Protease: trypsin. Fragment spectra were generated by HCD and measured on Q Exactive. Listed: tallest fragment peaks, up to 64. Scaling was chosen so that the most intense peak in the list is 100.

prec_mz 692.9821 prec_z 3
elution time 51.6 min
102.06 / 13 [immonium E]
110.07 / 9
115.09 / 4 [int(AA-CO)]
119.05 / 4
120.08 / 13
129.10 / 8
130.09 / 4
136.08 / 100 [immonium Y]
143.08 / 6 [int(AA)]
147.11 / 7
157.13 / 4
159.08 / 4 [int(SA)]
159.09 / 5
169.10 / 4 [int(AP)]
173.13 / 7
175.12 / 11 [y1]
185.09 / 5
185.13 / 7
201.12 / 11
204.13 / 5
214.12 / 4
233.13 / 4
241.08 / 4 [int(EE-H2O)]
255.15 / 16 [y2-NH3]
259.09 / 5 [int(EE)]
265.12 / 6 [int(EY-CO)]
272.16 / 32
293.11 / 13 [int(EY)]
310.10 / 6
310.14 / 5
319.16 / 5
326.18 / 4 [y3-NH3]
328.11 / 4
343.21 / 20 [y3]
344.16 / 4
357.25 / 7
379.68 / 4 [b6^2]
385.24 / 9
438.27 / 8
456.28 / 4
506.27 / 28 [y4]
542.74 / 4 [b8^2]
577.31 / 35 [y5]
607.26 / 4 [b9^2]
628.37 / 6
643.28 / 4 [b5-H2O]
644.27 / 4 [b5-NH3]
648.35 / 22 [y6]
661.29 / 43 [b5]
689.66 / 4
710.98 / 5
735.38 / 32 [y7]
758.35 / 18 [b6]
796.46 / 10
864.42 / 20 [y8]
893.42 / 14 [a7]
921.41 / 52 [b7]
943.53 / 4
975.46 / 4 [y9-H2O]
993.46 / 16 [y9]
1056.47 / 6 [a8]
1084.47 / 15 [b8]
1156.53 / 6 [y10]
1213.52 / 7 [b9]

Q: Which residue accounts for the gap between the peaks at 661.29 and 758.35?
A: The spacing of 97.06 matches proline (P), whose residue mass is 97.05.

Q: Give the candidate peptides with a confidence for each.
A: RPEYDPYYEESAAYAPR (99%)

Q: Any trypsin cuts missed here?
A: Count: 0.

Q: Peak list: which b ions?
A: b5, b6, b7, b8 and b9.

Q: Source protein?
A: RNA-binding protein spenito (nito, Q7KMJ6), residues 494 to 510.

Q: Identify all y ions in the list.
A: y1, y3, y4, y5, y6, y7, y8, y9 and y10.